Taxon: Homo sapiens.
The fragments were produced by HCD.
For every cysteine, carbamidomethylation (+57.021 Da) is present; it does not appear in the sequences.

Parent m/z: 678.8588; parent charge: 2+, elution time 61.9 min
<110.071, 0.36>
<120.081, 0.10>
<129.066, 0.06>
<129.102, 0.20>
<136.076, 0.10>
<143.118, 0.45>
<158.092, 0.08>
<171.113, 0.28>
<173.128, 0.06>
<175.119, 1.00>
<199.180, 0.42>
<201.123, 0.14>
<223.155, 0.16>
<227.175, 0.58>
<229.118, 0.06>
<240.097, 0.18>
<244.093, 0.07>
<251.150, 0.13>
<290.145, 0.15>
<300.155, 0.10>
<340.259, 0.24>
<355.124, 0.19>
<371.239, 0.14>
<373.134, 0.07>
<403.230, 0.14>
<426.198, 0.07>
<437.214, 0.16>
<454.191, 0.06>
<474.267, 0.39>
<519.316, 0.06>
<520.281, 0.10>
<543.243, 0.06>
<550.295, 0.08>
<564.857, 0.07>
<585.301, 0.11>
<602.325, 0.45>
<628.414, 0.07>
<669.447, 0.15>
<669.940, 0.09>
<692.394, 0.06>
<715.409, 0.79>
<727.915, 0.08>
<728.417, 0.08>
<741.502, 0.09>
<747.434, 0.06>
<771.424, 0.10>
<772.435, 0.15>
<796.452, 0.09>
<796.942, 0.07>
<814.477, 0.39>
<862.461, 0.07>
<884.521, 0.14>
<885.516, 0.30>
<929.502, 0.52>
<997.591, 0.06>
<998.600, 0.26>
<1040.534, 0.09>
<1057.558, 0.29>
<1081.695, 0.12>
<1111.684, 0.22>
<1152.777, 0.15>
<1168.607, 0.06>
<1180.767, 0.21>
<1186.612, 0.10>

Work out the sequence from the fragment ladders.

From precursor m/z 678.8588 and charge 2+, the neutral mass comes to 1355.703 Da.

y fragments, read from the C-terminus, starting with one water and one proton (19.018):
y1 175.119: +156.101 = R
y2 290.145: +115.026 = D
y3 403.230: +113.085 = L/I
y4 474.267: +71.037 = A
y5 602.325: +128.058 = Q
y6 715.409: +113.084 = L/I
y7 814.477: +99.068 = V
y8 929.502: +115.025 = D
y9 1057.558: +128.056 = Q
y10 1186.612: +129.054 = E
Going from the last y ion to the whole peptide (MH+): 170.10 = possibly A + V, or G + L/I

b fragments, read from the N-terminus, starting with one proton (1.007):
b2 171.113: +170.106 = possibly A + V, or G + L/I
b3 300.155: +129.042 = E
b5 543.243: +243.088 = possibly D + Q, or E + N, or G + W

These steps get as far as {170.106}EQDVLQALDR, leaving the gaps open. L is written for L/I.

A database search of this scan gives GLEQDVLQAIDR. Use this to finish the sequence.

Gap 170.106 -> GL (170.106)
Calculated mass 1355.704 Da; observed 1355.703 Da.

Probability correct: 0.99
What each peak is:
mz,ion
143.118,a2
158.092,y1-NH3
171.113,b2
175.119,y1
201.123,ID-CO internal
229.118,ID internal
244.093,QD internal
290.145,y2
300.155,b3
355.124,EQD-H2O internal
373.134,EQD internal
403.230,y3
474.267,y4
520.281,y9-H2O++
543.243,b5
585.301,y5-NH3
602.325,y5
715.409,y6
814.477,y7
929.502,y8
1040.534,y9-NH3
1057.558,y9
1186.612,y10